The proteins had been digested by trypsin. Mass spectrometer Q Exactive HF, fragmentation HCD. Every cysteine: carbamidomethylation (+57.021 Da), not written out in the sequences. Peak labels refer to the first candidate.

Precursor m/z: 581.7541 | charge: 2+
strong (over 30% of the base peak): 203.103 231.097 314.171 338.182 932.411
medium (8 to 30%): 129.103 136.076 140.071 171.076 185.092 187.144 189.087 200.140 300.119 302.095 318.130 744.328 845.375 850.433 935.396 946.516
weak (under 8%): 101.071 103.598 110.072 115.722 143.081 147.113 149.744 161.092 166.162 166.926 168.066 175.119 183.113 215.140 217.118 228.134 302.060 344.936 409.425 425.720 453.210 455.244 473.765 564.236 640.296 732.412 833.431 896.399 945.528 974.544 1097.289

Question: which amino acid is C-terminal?
Arginine, i.e. R.

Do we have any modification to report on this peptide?
No, there is none to report.

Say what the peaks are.
175.119 -> y1; 338.182 -> y2; 453.210 -> y3; 744.328 -> y5; 845.375 -> y6; 932.411 -> y7; 231.097 -> b2; 318.130 -> b3; 300.119 -> b3-H2O; 203.103 -> a2; 161.092 -> int. ST-CO; 171.076 -> int. ST-H2O; 189.087 -> int. ST; 101.071 -> immonium Q; 136.076 -> immonium Y

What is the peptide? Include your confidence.
TESTYQDYR (99%)

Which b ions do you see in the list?
b2 and b3.

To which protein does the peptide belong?
CCA-adding enzyme (cca, A0A3S6QP85, Liquorilactobacillus hordei), residues 90 to 98.

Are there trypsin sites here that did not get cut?
Zero missed sites.